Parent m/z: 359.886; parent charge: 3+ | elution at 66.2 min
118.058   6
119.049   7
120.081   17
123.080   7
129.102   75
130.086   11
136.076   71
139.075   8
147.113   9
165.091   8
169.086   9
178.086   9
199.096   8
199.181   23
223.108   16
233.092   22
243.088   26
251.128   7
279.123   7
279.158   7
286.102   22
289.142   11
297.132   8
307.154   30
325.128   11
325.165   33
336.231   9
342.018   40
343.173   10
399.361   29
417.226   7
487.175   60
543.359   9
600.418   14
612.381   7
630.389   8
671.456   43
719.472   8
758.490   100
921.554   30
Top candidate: GVYSALRALK
Estimated confidence: firm, 99%
Also possible: nothing close
Molecular formula: C49H84N14O13
Theoretical neutral mass: 1076.6342 Da
Bonds covered: 5 of 9
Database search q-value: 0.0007
Protein: Protein phosphatase 1 regulatory subunit 15B (PPP1R15B, Q5SWA1)
Position in protein: 101-110
Protein's organism: Homo sapiens
Measured neutral mass: 1076.636 Da
Residues whose order the peaks leave open: G1-V2, L6-L9
Peaks accounted for: 129.102 a2, 130.086 y1-NH3, 136.076 Imm-Y, 147.113 y1, 336.231 y6²⁺, 600.418 y5, 671.456 y6, 758.490 y7, 921.554 y8

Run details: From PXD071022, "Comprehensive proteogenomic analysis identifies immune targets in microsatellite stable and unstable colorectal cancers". Organism(s): Homo sapiens. Conditions of this sample: material: primary tumor tissue (colon); clinical group: colorectal adenocarcinoma; extract: HLA class I peptides (W6/32 immunoprecipitation). Protease digestion: not performed. MS used: Orbitrap Ascend.